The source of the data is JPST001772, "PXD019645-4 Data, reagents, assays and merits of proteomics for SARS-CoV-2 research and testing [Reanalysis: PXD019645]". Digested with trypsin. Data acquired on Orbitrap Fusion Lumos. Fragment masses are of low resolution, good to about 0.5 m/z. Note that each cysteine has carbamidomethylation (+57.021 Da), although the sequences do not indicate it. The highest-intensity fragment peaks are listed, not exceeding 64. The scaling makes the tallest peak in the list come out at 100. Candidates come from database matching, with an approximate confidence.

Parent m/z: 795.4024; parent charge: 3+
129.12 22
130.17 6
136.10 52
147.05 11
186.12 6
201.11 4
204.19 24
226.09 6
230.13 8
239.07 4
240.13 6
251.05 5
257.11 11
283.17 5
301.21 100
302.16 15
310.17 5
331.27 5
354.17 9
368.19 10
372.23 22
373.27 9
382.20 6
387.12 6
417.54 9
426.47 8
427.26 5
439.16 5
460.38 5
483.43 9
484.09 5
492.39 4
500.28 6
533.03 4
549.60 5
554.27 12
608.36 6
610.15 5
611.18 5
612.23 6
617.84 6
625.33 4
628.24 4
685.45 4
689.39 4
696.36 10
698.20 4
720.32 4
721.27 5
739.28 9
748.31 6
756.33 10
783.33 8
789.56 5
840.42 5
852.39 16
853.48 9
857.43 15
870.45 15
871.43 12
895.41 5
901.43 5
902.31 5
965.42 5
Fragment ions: {"y1-H2O": 129.12, "Y immonium": 136.10, "y1": 147.05, "y2-H2O": 186.12, "y2": 204.19, "b2": 226.09, "y3-H2O": 283.17, "y3": 301.21, "b3": 354.17, "y4": 372.23, "y5": 500.28, "b5": 554.27, "b6": 625.33, "y6": 628.24, "b7": 696.36, "y7-NH3": 739.28, "y7": 756.33, "b8": 783.33, "y8-NH3": 840.42, "b9-H2O": 852.39, "b9-H2O iso1": 853.48, "y8": 857.43, "b9": 870.45}
Candidate: KPQTVAASSIYSMYTQQQAPGK (confidence 99%)
Modified residues: none | Error: +0.5 ppm | Matched intensity: 60% | Bonds covered: 15 of 21 | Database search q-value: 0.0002 | Neutral mass: 2383.185 Da